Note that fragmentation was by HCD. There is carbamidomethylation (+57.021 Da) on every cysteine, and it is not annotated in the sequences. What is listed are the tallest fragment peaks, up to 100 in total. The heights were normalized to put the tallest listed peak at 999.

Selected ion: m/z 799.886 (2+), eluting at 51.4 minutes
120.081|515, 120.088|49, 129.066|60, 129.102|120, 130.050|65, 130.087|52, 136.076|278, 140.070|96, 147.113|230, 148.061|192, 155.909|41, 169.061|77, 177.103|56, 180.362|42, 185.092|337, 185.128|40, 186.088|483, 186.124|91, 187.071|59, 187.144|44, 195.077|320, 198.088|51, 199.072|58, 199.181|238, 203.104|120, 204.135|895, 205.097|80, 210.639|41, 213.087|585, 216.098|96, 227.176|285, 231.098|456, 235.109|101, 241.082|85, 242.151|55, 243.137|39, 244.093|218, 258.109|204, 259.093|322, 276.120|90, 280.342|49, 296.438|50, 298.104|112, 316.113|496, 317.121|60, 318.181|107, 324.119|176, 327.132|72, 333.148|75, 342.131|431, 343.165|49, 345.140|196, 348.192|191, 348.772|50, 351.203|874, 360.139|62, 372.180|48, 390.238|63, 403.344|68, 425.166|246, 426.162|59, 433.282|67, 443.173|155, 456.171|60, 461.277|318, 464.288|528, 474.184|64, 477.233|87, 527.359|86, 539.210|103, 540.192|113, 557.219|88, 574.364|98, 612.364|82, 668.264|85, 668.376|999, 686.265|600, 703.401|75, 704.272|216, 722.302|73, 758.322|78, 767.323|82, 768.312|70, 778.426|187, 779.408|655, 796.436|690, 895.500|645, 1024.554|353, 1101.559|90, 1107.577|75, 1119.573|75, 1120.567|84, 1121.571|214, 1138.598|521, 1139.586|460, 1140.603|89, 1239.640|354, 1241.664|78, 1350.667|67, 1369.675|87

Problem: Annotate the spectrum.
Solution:
- 147.11: y1 +K
- 204.14: y2 +G
- 351.20: y3 +F
- 464.29: y4 +L
- 668.38: y6 +GF
- 796.44: y7 +Q
- 895.50: y8 +V
- 1024.55: y9 +E
- 1138.60: y10 +N
- 1239.64: y11 +T
- 231.10: b2 +ET
- 360.14: b3 +E
- 704.27: b6 +TNE
- 129.10: y1-H2O
- 130.09: y1-NH3
- 186.12: y2-H2O
- 779.41: y7-NH3
- 1120.57: y10-H2O
- 1121.57: y10-NH3
- 1350.67: y12-H2O
- 213.09: b2-H2O
- 342.13: b3-H2O
- 443.17: b4-H2O
- 557.22: b5-H2O
- 686.27: b6-H2O
- 203.10: a2
- 177.10: int(GF-CO)
- 186.09: int(QG)
- 198.09: int(TN-H2O)
- 205.10: int(GF)
- 216.10: int(TN)
- 244.09: int(NE)
- 318.18: int(GFL)
- 327.13: int(ETN-H2O)
- 345.14: int(ETN)
- 474.18: int(ETNE)
- 120.08: imm. F

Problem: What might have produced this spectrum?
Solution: ETETNEVQGFLFGK
Estimated probability: 99%

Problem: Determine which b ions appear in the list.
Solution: b2, b3 and b6.